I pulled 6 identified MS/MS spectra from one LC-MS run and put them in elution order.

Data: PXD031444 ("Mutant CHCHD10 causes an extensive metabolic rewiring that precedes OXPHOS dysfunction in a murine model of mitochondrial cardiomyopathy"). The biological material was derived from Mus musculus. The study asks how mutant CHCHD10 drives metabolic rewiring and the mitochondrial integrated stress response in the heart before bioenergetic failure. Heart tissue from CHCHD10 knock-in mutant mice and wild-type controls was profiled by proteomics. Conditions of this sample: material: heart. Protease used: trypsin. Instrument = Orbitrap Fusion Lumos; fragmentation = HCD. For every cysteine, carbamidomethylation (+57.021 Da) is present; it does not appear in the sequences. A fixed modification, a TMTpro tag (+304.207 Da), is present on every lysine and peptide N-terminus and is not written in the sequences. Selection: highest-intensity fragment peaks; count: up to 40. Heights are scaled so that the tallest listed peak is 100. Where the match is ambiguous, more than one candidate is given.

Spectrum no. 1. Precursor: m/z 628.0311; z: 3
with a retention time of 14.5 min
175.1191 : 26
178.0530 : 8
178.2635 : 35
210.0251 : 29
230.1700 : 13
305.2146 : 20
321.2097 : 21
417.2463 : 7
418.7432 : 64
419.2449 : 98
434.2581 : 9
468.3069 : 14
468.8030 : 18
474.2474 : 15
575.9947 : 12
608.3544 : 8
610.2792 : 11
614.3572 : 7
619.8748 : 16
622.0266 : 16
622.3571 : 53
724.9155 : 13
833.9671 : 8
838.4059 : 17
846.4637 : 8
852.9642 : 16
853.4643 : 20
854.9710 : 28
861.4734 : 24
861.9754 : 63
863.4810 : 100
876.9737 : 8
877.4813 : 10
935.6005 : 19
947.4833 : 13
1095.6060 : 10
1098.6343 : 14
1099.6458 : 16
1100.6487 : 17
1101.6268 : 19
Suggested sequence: EAGGRGDASGLKR
Estimated confidence: probable, 90%
Theoretical neutral mass: 1881.0678 Da
What each peak is:
175.1191 : 26 "y(1)"
178.0530 : 8 "?"
178.2635 : 35 "?"
210.0251 : 29 "?"
230.1700 : 13 "?"
305.2146 : 20 "tag ion"
321.2097 : 21 "?"
417.2463 : 7 "?"
418.7432 : 64 "?"
419.2449 : 98 "?"
434.2581 : 9 "b(1)"
468.3069 : 14 "y(6)²⁺"
468.8030 : 18 "?"
474.2474 : 15 "b(7)²⁺"
575.9947 : 12 "?"
608.3544 : 8 "?"
610.2792 : 11 "?"
614.3572 : 7 "?"
619.8748 : 16 "?"
622.0266 : 16 "prec-H2O³⁺"
622.3571 : 53 "prec-NH3³⁺"
724.9155 : 13 "y(12)²⁺"
833.9671 : 8 "?"
838.4059 : 17 "?"
846.4637 : 8 "?"
852.9642 : 16 "?"
853.4643 : 20 "?"
854.9710 : 28 "?"
861.4734 : 24 "?"
861.9754 : 63 "?"
863.4810 : 100 "?"
876.9737 : 8 "?"
877.4813 : 10 "?"
935.6005 : 19 "y(6)"
947.4833 : 13 "b(7)"
1095.6060 : 10 "?"
1098.6343 : 14 "?"
1099.6458 : 16 "?"
1100.6487 : 17 "?"
1101.6268 : 19 "?"

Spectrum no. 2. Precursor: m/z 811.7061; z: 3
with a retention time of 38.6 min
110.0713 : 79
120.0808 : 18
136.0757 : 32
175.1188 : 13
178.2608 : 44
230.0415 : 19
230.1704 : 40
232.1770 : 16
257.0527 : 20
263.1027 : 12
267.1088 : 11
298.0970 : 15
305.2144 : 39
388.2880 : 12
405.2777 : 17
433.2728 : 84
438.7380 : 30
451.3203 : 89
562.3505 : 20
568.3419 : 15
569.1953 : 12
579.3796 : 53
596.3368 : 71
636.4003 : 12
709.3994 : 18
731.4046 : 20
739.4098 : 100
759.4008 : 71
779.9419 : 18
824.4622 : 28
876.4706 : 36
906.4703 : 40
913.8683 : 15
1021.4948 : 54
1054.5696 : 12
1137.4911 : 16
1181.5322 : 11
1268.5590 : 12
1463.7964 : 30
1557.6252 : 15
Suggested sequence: QYYFDCSCEHCQK
Estimated confidence: secure, 99%
Theoretical neutral mass: 2432.0845 Da
What each peak is:
110.0713 : 79 "Imm-H"
120.0808 : 18 "Imm-F"
136.0757 : 32 "Imm-Y"
175.1188 : 13 "?"
178.2608 : 44 "?"
230.0415 : 19 "?"
230.1704 : 40 "?"
232.1770 : 16 "?"
257.0527 : 20 "?"
263.1027 : 12 "internal FD"
267.1088 : 11 "internal EH"
298.0970 : 15 "internal HC"
305.2144 : 39 "tag ion"
388.2880 : 12 "?"
405.2777 : 17 "a(1)"
433.2728 : 84 "b(1)"
438.7380 : 30 "y(4)²⁺"
451.3203 : 89 "y(1)"
562.3505 : 20 "y(2)-NH3"
568.3419 : 15 "a(2)"
569.1953 : 12 "?"
579.3796 : 53 "y(2)"
596.3368 : 71 "b(2)"
636.4003 : 12 "?"
709.3994 : 18 "?"
731.4046 : 20 "a(3)"
739.4098 : 100 "y(3)"
759.4008 : 71 "b(3)"
779.9419 : 18 "?"
824.4622 : 28 "?"
876.4706 : 36 "y(4)"
906.4703 : 40 "b(4)"
913.8683 : 15 "?"
1021.4948 : 54 "b(5)"
1054.5696 : 12 "?"
1137.4911 : 16 "?"
1181.5322 : 11 "b(6)"
1268.5590 : 12 "b(7)"
1463.7964 : 30 "?"
1557.6252 : 15 "b(9)"

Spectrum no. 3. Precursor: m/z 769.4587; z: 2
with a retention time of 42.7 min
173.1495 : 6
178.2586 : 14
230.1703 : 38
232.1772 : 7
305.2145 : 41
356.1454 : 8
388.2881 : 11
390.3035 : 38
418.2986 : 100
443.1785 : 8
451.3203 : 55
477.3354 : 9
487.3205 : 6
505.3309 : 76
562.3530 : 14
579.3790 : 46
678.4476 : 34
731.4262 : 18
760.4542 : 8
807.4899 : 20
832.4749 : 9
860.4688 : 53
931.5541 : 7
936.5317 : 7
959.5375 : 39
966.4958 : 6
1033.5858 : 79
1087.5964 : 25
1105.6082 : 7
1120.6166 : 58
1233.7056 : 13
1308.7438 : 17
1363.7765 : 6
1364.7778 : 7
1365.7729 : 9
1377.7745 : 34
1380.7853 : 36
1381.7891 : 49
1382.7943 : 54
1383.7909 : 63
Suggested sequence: LSPEEVQK
Estimated confidence: secure, 99%
Theoretical neutral mass: 1536.9009 Da
What each peak is:
173.1495 : 6 "?"
178.2586 : 14 "?"
230.1703 : 38 "?"
232.1772 : 7 "?"
305.2145 : 41 "tag ion"
356.1454 : 8 "internal PEE"
388.2881 : 11 "?"
390.3035 : 38 "a(1)"
418.2986 : 100 "b(1)"
443.1785 : 8 "internal SPEE"
451.3203 : 55 "y(1)"
477.3354 : 9 "a(2)"
487.3205 : 6 "b(2)-H2O"
505.3309 : 76 "b(2)"
562.3530 : 14 "y(2)-NH3"
579.3790 : 46 "y(2)"
678.4476 : 34 "y(3)"
731.4262 : 18 "b(4)"
760.4542 : 8 "prec-H2O²⁺"
807.4899 : 20 "y(4)"
832.4749 : 9 "a(5)"
860.4688 : 53 "b(5)"
931.5541 : 7 "?"
936.5317 : 7 "y(5)"
959.5375 : 39 "b(6)"
966.4958 : 6 "?"
1033.5858 : 79 "y(6)"
1087.5964 : 25 "b(7)"
1105.6082 : 7 "?"
1120.6166 : 58 "y(7)"
1233.7056 : 13 "?"
1308.7438 : 17 "?"
1363.7765 : 6 "?"
1364.7778 : 7 "?"
1365.7729 : 9 "?"
1377.7745 : 34 "?"
1380.7853 : 36 "?"
1381.7891 : 49 "?"
1382.7943 : 54 "?"
1383.7909 : 63 "?"

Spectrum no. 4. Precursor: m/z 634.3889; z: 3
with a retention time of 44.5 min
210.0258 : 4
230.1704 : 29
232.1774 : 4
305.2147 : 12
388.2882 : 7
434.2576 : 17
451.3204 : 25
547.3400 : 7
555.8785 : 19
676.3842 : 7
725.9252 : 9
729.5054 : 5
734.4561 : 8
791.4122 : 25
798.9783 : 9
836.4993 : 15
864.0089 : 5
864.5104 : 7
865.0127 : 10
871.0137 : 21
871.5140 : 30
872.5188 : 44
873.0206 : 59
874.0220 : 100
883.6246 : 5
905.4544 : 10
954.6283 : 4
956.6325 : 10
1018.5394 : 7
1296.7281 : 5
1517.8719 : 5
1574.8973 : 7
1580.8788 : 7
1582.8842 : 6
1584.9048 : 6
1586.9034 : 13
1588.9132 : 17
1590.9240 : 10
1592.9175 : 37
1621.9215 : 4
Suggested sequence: ELEDNLKK
Estimated confidence: secure, 99%
Theoretical neutral mass: 1900.1451 Da
What each peak is:
210.0258 : 4 "?"
230.1704 : 29 "?"
232.1774 : 4 "?"
305.2147 : 12 "tag ion"
388.2882 : 7 "?"
434.2576 : 17 "b(1)"
451.3204 : 25 "y(1)"
547.3400 : 7 "b(2)"
555.8785 : 19 "y(4)²⁺"
676.3842 : 7 "b(3)"
725.9252 : 9 "b(7)²⁺"
729.5054 : 5 "?"
734.4561 : 8 "y(7)²⁺"
791.4122 : 25 "b(4)"
798.9783 : 9 "?"
836.4993 : 15 "?"
864.0089 : 5 "?"
864.5104 : 7 "?"
865.0127 : 10 "?"
871.0137 : 21 "?"
871.5140 : 30 "?"
872.5188 : 44 "?"
873.0206 : 59 "?"
874.0220 : 100 "?"
883.6246 : 5 "y(2)"
905.4544 : 10 "b(5)"
954.6283 : 4 "?"
956.6325 : 10 "?"
1018.5394 : 7 "b(6)"
1296.7281 : 5 "?"
1517.8719 : 5 "?"
1574.8973 : 7 "?"
1580.8788 : 7 "?"
1582.8842 : 6 "?"
1584.9048 : 6 "?"
1586.9034 : 13 "?"
1588.9132 : 17 "?"
1590.9240 : 10 "?"
1592.9175 : 37 "?"
1621.9215 : 4 "?"

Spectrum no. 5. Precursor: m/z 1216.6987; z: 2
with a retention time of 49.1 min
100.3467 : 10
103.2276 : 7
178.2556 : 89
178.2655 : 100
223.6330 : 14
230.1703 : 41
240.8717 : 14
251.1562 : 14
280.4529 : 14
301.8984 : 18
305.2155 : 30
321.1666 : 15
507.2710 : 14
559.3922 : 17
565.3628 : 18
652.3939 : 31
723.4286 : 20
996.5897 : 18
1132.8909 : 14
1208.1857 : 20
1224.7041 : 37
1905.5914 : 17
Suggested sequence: SDGKIDVSVEAASGGK
Estimated confidence: probable, 90%
Theoretical neutral mass: 2431.3740 Da
What each peak is:
100.3467 : 10 "?"
103.2276 : 7 "?"
178.2556 : 89 "?"
178.2655 : 100 "?"
223.6330 : 14 "?"
230.1703 : 41 "?"
240.8717 : 14 "?"
251.1562 : 14 "?"
280.4529 : 14 "?"
301.8984 : 18 "?"
305.2155 : 30 "tag ion"
321.1666 : 15 "?"
507.2710 : 14 "b(2)"
559.3922 : 17 "?"
565.3628 : 18 "y(3)"
652.3939 : 31 "y(4)"
723.4286 : 20 "y(5)"
996.5897 : 18 "b(4)"
1132.8909 : 14 "?"
1208.1857 : 20 "prec-NH3²⁺"
1224.7041 : 37 "b(6)"
1905.5914 : 17 "?"

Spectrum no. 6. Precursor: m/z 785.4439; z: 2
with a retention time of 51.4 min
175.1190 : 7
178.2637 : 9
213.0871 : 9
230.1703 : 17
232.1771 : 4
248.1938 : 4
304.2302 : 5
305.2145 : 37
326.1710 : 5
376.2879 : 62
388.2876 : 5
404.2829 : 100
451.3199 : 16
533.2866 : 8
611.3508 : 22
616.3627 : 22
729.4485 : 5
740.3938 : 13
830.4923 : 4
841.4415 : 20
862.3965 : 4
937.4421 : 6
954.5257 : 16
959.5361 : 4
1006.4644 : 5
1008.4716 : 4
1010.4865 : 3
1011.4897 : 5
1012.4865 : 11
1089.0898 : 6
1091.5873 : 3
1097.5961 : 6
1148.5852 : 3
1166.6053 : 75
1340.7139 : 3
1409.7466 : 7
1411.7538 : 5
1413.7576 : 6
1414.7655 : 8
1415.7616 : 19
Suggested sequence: VPDITECK
Estimated confidence: secure, 99%
Theoretical neutral mass: 1568.8729 Da
What each peak is:
175.1190 : 7 "?"
178.2637 : 9 "?"
213.0871 : 9 "internal PD"
230.1703 : 17 "?"
232.1771 : 4 "?"
248.1938 : 4 "?"
304.2302 : 5 "?"
305.2145 : 37 "tag ion"
326.1710 : 5 "internal PDI"
376.2879 : 62 "a(1)"
388.2876 : 5 "?"
404.2829 : 100 "b(1)"
451.3199 : 16 "y(1)"
533.2866 : 8 "?"
611.3508 : 22 "y(2)"
616.3627 : 22 "b(3)"
729.4485 : 5 "b(4)"
740.3938 : 13 "y(3)"
830.4923 : 4 "b(5)"
841.4415 : 20 "y(4)"
862.3965 : 4 "?"
937.4421 : 6 "?"
954.5257 : 16 "y(5)"
959.5361 : 4 "b(6)"
1006.4644 : 5 "?"
1008.4716 : 4 "?"
1010.4865 : 3 "?"
1011.4897 : 5 "?"
1012.4865 : 11 "?"
1089.0898 : 6 "?"
1091.5873 : 3 "?"
1097.5961 : 6 "?"
1148.5852 : 3 "y(7)-H2O"
1166.6053 : 75 "y(7)"
1340.7139 : 3 "?"
1409.7466 : 7 "?"
1411.7538 : 5 "?"
1413.7576 : 6 "?"
1414.7655 : 8 "?"
1415.7616 : 19 "?"